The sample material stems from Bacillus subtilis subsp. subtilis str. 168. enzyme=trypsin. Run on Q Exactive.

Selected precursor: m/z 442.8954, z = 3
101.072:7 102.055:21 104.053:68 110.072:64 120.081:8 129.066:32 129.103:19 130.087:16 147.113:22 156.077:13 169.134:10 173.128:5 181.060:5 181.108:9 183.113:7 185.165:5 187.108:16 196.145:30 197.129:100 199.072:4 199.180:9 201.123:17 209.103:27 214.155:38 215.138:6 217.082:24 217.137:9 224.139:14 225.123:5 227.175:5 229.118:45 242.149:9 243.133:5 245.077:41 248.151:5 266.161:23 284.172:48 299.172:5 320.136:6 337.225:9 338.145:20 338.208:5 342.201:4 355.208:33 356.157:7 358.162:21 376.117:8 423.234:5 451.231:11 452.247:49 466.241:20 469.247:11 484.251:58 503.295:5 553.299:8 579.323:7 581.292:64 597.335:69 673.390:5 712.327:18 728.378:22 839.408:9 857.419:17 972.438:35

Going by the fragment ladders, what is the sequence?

The neutral mass is 1325.664 Da for the 3+ precursor at m/z 442.8954.

y series, read from the C-terminus, beginning at water plus a proton (19.018):
y1 147.113: +128.095 = K
y2 284.172: +137.059 = H
y3 355.208: +71.036 = A
y4 484.251: +129.043 = E
y5 597.335: +113.084 = L/I
y6 728.378: +131.043 = M
y7 857.419: +129.041 = E
y8 972.438: +115.019 = D
Delta mass, final y ion to intact peptide (MH+): 354.23 = unidentified residues

Sequence with mass gaps: (354.23 Da)DEMLEAHK. Each L may be isoleucine.

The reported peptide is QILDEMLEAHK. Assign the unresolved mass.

354.23 = QIL (calculated 354.227)
Peptide mass: 1325.665 Da (calculated).

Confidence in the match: very strong
Peaks accounted for: y1 at 147.113, y2 at 284.172, y3 at 355.208, y4 at 484.251, y5 at 597.335, y5^2 at 299.172, y6 at 728.378, y7 at 857.419, y8 at 972.438, b2 at 242.149, y1-H2O at 129.103, y1-NH3 at 130.087, y2-H2O at 266.161, y4-H2O at 466.241, y5-H2O at 579.323, y7-H2O at 839.408, b2-H2O at 224.139, b2-NH3 at 225.123, b3-H2O at 337.225, b3-NH3 at 338.208, b4-H2O at 452.247, b5-H2O at 581.292, b6-H2O at 712.327, a1 at 101.072, a2 at 214.155, AH-CO internal at 181.108, IL-CO internal at 199.180, LD-CO internal at 201.123, AH internal at 209.103, LE-CO internal at 215.138, DE-CO internal at 217.082, IL internal at 227.175, LD internal at 229.118, LE internal at 243.133, DE internal at 245.077, EAH-H2O internal at 320.136, EAH internal at 338.145, ILD internal at 342.201, LDE internal at 358.162, DEM internal at 376.117, LEAH internal at 451.231, Imm-E at 102.055, Imm-M at 104.053, Imm-H at 110.072